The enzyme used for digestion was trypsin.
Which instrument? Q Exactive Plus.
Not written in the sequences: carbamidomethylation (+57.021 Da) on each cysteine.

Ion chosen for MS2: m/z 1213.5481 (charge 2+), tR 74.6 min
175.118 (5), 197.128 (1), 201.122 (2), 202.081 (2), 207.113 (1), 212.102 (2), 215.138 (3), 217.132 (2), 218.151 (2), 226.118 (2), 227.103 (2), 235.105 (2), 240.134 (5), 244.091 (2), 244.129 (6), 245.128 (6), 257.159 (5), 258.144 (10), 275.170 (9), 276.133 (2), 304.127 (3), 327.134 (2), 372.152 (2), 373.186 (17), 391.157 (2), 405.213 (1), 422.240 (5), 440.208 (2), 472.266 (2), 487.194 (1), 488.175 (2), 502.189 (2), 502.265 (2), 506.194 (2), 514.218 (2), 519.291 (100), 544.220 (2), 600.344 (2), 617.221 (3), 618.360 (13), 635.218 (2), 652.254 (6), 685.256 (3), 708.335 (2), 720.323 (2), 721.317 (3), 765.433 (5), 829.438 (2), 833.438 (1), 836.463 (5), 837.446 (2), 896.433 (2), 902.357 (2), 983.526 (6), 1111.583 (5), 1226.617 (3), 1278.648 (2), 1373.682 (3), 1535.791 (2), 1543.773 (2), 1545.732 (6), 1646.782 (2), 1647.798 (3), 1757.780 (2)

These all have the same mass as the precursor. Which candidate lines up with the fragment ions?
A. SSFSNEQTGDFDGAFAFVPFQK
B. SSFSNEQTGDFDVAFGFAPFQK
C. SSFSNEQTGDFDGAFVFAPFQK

Best fit: A
Per candidate, the matched b and y ions number 13 for A, 9 for B and 11 for C.

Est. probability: 0.99
Marked peaks: y2+ 275.170, y3+ 422.240, y4+ 519.291, y5+ 618.360, y6+ 765.433, y7+ 836.463, y8+ 983.526, y10+ 1111.583, y11+ 1226.617, y12+ 1373.682, y14+ 1545.732, y15+ 1646.782, b6+ 652.254, y2-H2O+ 257.159, y2-NH3+ 258.144, y3-NH3+ 405.213, y4-NH3+ 502.265, b3-H2O+ 304.127, b4-H2O+ 391.157, b5-NH3+ 506.194, internal-VP 197.128, internal-SN 202.081, internal-SF-CO 207.113, internal-PF-CO 217.132, internal-SF 235.105, internal-NE 244.091, internal-PF 245.128, internal-FQ 276.133, internal-NEQ 372.152, internal-PFQ 373.186, y15+ 13C 1647.798